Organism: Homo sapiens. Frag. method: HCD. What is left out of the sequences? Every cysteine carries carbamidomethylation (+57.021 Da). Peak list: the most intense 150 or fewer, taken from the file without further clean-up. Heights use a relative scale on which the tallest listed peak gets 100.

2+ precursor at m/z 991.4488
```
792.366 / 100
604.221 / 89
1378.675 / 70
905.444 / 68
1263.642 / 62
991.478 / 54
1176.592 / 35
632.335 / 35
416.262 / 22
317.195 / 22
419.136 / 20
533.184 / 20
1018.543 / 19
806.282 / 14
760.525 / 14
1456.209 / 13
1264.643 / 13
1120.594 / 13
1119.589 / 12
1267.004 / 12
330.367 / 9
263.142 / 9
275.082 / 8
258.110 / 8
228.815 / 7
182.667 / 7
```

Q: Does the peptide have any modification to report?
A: Yes (cyclisation to pyroglutamate on the N-terminus).

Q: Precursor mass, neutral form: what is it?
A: Computed: 1980.883 Da. Method: (m/z − 1.00728) × 2.

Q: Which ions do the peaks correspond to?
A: y3 +AAR (317.195) | y4 +V (416.262) | y6 +TD (632.335) | y7 +C (792.366) | y8 +L (905.444) | y9 +L (1018.543) | y10 +T (1119.589) | y11 +G (1176.592) | y12 +S (1263.642) | y13 +D (1378.675) | b3 +[Gln->pyro-Glu]-QFC (419.136) | b4 +N (533.184) | b5 +A (604.221) | b7 +DS (806.282) | int CN (275.082) | y10 iso1 (1120.594) | y12 iso1 (1264.643)

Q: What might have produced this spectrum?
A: [Gln->pyro-Glu]-QFCNADSGTLLCTDVAAR [firm, 99%]

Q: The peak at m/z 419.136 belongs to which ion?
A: Peak at m/z 419.136, assigned b3: the first 3 residues (QFC), charge 1+.

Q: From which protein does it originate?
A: ATP-dependent RNA helicase DDX18 (DDX18, Q9NVP1), residues 470 to 487.

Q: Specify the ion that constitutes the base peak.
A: The peak at m/z 792.366 is the ion y7, which here means the last 7 residues (CTDVAAR), charge 1+.